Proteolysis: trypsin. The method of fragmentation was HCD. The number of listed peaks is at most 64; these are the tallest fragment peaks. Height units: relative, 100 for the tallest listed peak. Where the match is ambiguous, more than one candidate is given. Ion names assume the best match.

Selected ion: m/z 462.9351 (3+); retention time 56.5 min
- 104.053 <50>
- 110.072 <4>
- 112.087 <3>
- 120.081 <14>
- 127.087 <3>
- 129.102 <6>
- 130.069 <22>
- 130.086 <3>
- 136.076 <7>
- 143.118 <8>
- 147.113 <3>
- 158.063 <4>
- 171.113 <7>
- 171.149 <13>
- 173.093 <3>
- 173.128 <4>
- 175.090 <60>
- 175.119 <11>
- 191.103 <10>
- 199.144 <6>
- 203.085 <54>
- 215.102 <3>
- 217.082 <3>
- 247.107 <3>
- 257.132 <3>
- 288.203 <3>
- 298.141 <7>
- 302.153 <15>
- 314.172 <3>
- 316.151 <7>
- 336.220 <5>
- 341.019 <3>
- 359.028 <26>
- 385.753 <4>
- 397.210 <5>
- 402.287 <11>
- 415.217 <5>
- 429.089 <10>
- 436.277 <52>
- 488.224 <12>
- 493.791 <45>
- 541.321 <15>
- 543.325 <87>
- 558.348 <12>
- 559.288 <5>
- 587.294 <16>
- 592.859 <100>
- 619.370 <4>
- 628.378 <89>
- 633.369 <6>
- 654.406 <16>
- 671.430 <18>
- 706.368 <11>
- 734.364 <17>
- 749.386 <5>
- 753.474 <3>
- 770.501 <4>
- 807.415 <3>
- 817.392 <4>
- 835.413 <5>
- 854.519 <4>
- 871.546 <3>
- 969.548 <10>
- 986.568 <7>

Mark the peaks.
175.119 y1 +R; 288.203 y2 +L; 558.348 y5 +GGR; 671.430 y6 +I; 336.220 y6 2+; 770.501 y7 +V; 385.753 y7 2+; 871.546 y8 +T; 436.277 y8 2+; 986.568 y9 +D; 493.791 y9 2+; 543.325 y10 2+ +V; 592.859 y11 2+ +V; 628.378 y12 2+ +A; 203.085 b2 +MA; 302.153 b3 +V; 541.321 y5-NH3; 654.406 y6-NH3; 753.474 y7-NH3; 854.519 y8-NH3; 969.548 y9-NH3; 619.370 y12-H2O 2+; 175.090 a2; 143.118 int(AV-CO); 171.113 int(AV); 171.149 int(VV-CO); 199.144 int(VV); 215.102 int(VD); 217.082 int(DT); 298.141 int(VDT-H2O); 314.172 int(VVD); 316.151 int(VDT); 415.217 int(VVDT); 104.053 M immonium; 112.087 R-NH3 immonium

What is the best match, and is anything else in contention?
#1 MAVVDTVIGGRLR (0.99)

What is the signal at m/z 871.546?
m/z 871.546: y8, the last 8 residues (TVIGGRLR), charge 1+.